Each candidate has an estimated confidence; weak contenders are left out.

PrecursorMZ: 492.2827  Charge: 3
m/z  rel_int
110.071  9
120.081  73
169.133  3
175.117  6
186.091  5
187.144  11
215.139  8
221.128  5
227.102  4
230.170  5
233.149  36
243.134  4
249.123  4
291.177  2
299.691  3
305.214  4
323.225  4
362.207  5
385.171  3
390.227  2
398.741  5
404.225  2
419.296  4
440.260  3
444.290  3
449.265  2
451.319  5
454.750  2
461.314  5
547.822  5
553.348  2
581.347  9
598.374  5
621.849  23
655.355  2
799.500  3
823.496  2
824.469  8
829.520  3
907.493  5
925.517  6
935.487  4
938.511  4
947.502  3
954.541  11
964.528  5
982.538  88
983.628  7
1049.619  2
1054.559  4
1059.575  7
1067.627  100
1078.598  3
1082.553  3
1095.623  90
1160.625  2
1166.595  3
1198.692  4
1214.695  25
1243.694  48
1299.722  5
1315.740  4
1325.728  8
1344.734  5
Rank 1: (tmtpro)-RHPETGLFTL 99%
Mods: a TMTpro tag on the N-terminus; Formula: C61[13C]7H108N16[15N]2O18; Theoretical neutral mass: 1473.8265 Da; Bonds covered: 7 of 9; From protein: Advanced glycosylation end product-specific receptor (Ager, Q62151); Taxon: Mus musculus; Specificity: one end was not made by the enzyme
Assignments: {"y2": 233.149, "b1": 461.314, "b2": 598.374, "b2++": 299.691, "b4": 824.469, "b5": 925.517, "b6": 982.538, "b7": 1095.623, "b8++": 621.849, "y2-H2O": 215.139, "y3-H2O": 362.207, "b2-NH3": 581.347, "b2-NH3++": 291.177, "b4-NH3++": 404.225, "b5-NH3++": 454.750, "b6-H2O": 964.528, "b7-NH3": 1078.598, "b9-H2O": 1325.728, "a6": 954.541, "a7": 1067.627, "internal-FT-CO": 221.128, "internal-PE": 227.102, "internal-FT": 249.123, "internal-PETG": 385.171, "Imm-H": 110.071, "Imm-F": 120.081, "intact tag": 305.214}

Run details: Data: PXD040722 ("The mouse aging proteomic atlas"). Source organism: Mus musculus. Conditions of this sample: strain: C57BL/6J; genotype: wild type; mixed in run: ages 6, 15, 24 and 30 months. Digestion enzyme: trypsin. Tandem mass spectra were obtained on Orbitrap Fusion Lumos.